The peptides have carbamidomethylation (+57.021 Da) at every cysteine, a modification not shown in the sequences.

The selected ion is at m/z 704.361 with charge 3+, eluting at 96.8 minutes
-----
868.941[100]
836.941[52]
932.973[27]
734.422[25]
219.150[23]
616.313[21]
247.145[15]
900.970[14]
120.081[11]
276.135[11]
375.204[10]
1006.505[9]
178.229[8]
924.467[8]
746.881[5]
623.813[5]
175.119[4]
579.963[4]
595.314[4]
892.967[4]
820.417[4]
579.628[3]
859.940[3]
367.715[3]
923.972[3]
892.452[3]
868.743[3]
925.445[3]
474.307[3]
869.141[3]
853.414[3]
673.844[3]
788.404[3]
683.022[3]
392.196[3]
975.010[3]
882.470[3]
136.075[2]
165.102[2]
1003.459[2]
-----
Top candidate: VFQPFFVELTM[+15.9949]PYSVIR, carrying a sodium ion in place of a proton (+21.982 Da) at an undetermined site [fairly confident]
From protein: Alpha-2-macroglobulin (A2M, Q7SIH1)
Fragment assignments:
120.081: immonium F
136.075: immonium Y
175.119: y1
219.150: a2
247.145: b2
276.135: internal FQ
367.715: y6++
375.204: b3
392.196: internal PFF
474.307: y4
579.628: y14+++
579.963: y14+++ isotope
623.813: y10++
734.422: y6
746.881: y12++
820.417: y13++
836.941: y14-CH4SO++
859.940: y14-H2O++
868.941: y14++
900.970: y15-CH4SO++
923.972: y15-H2O++
924.467: y15-NH3++
932.973: y15++
1006.505: y16++

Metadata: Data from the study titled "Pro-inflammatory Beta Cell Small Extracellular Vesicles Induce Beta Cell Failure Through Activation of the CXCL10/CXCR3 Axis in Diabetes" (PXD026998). Derived from Mus musculus. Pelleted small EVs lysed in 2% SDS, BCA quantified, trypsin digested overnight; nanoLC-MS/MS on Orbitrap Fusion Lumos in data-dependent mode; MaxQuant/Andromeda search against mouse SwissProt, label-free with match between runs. Protein cleavage by trypsin. The instrument in this experiment was Orbitrap Fusion Lumos; ions were fragmented by HCD.